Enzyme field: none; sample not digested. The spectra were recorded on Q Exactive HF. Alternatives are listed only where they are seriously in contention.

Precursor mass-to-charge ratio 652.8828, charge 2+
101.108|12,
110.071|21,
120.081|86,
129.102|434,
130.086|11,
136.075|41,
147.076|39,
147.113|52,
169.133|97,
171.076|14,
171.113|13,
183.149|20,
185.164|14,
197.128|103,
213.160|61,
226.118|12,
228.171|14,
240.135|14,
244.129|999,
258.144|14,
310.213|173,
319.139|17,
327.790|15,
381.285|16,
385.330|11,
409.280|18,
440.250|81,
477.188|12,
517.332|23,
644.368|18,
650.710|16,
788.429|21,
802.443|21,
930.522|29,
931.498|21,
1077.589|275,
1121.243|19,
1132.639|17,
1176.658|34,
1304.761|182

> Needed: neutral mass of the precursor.
The m/z less the proton mass (1.00728), all multiplied by 2, is 1303.751 Da.

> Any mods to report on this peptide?
No, nothing to report.

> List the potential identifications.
{"KVFGNEIKLEK": "very strong, 99%"}

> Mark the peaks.
101.108 a1 | 120.081 Imm-F | 129.102 y1-H2O | 130.086 y1-NH3 | 147.113 y1 | 228.171 b2 | 258.144 y2-H2O | 517.332 y4 | 644.368 p-NH3(2+) | 788.429 b7 | 930.522 y8 | 1077.589 y9 | 1176.658 y10 | 1304.761 p

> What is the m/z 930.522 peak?
The annotation at m/z 930.522 is y8, which stands for the last 8 residues (GNEIKLEK), charge 1+.

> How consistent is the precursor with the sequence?
Using the theoretical m/z of 652.8823, one obtains an error of +0.8 ppm.

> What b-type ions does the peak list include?
b2 and b7.